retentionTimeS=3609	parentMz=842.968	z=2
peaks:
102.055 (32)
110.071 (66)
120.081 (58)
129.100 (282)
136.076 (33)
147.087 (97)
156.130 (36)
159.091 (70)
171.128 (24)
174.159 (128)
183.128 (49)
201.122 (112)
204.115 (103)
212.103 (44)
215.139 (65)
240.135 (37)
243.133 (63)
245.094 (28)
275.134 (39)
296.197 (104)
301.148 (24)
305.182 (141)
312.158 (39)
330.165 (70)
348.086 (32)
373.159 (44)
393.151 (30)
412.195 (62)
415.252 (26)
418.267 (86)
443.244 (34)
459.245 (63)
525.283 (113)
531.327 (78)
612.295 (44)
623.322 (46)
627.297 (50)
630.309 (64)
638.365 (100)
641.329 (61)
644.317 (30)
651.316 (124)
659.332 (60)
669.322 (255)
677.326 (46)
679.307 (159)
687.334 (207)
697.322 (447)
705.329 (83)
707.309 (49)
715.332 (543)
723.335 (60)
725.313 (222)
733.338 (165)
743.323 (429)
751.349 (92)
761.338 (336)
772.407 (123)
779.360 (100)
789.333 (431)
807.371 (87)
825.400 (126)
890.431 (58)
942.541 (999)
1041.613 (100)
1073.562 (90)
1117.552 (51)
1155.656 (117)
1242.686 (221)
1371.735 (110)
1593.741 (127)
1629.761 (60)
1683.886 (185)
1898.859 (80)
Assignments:
y(3): 305.18
y(4): 418.27
y(8): 942.54
y(9): 1041.61
y(10): 1155.66
y(11): 1242.69
y(12): 1371.74
b(2): 201.12
b(4): 443.24
b(6): 644.32
b(3)-H2O: 296.20
b(6)-NH3: 627.30
internal SLE-H2O: 312.16
internal SLE: 330.17
internal PQWL: 525.28
internal PQWLI: 638.37
immonium E: 102.06
immonium W: 159.09
Rank 1: ISLESNVPQWLITGK
ID confidence: firm, 99%
Molecular formula: C77H125N19O23
Share of listed intensity explained: 28%
Cleavages seen: 8 of 14

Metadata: The digest was prepared with trypsin.